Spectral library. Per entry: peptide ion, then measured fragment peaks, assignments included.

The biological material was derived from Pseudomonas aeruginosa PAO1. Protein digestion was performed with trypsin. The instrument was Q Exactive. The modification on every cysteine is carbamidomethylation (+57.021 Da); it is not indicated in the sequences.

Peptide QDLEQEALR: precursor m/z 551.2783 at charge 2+
154.097 : 6
155.081 : 5
157.133 : 99
158.092 : 15 y_1-NH3
168.065 : 6
173.055 : 7
175.118 : 67 y_1
181.060 : 18
183.148 : 2
185.092 : 7
185.128 : 27
197.128 : 2
198.087 : 28
199.071 : 11
201.087 : 2 internal-EA
201.123 : 11 internal-DL-CO
203.102 : 51
203.121 : 2
211.144 : 2
213.087 : 2
215.138 : 16 internal-LE-CO
216.097 : 12 a_2
226.081 : 59 b_2-H2O
227.066 : 21 b_2-NH3
229.116 : 9 internal-DL
231.097 : 69
232.140 : 4
240.097 : 16 internal-EQ-H2O
241.081 : 5
243.133 : 25 internal-LE
244.092 : 46 b_2
246.156 : 2
258.108 : 13 internal-EQ
271.176 : 9 y_2-NH3
288.202 : 21 y_2
294.144 : 15
299.668 : 8 y_5-H2O++
300.154 : 9
311.137 : 3
311.170 : 5
312.155 : 15
315.129 : 6
317.192 : 7
326.170 : 4
329.148 : 8
339.166 : 14 b_3-H2O
340.148 : 19 b_3-NH3
341.218 : 9
342.216 : 8 y_3-NH3
344.181 : 7
346.182 : 13
352.113 : 4
357.176 : 13 b_3
359.120 : 13
359.239 : 57 y_3
369.137 : 5
371.192 : 2 internal-LEQ
428.221 : 2
430.276 : 8
445.252 : 28
468.205 : 15 b_4-H2O
469.196 : 7 b_4-NH3
470.272 : 11 y_4-H2O
471.184 : 5
472.203 : 2
488.282 : 62 y_4
501.313 : 18
531.271 : 2
533.266 : 12
541.302 : 2
542.274 : 96 parent-H2O++
553.261 : 2
558.334 : 37
572.351 : 7
596.265 : 4 b_5-H2O
597.257 : 2
598.330 : 13 y_5-H2O
599.313 : 35 y_5-NH3
616.340 : 98 y_5
629.371 : 71
673.361 : 34
710.349 : 17
725.309 : 5 b_6-H2O
726.300 : 2
727.370 : 30 y_6-H2O
740.398 : 6
744.398 : 9
745.382 : 100 y_6
755.369 : 2
758.413 : 55
796.341 : 8 b_7-H2O
801.418 : 38
841.442 : 2 y_7-NH3
858.466 : 72 y_7
871.497 : 45
898.433 : 2
899.416 : 7
916.446 : 78
956.476 : 2
973.491 : 30 y_8
Match confidence: secure